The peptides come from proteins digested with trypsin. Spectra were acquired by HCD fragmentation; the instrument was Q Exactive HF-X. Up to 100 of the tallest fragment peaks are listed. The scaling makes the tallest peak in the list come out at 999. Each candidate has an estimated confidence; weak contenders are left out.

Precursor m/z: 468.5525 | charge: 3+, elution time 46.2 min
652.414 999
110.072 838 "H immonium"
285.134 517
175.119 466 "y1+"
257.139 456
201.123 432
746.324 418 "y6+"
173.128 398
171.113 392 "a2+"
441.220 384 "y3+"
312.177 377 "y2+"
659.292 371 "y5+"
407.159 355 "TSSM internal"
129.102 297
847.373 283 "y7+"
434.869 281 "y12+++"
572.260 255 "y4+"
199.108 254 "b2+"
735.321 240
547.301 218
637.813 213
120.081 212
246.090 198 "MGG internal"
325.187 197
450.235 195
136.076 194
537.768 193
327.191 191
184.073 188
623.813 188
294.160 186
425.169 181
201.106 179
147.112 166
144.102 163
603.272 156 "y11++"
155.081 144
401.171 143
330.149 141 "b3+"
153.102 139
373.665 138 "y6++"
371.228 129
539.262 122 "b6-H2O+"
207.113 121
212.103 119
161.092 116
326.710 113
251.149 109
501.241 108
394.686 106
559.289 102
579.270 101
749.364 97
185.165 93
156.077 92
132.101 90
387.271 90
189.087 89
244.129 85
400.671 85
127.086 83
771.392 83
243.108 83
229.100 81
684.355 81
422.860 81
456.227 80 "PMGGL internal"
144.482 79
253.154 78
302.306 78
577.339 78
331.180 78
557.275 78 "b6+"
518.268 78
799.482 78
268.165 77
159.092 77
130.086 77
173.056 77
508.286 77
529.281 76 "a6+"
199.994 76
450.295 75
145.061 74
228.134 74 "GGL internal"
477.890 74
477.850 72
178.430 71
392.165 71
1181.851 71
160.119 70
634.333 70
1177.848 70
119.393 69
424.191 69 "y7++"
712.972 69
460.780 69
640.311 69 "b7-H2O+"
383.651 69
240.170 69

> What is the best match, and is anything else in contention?
TPMGGLTSSMEHR, probability 99%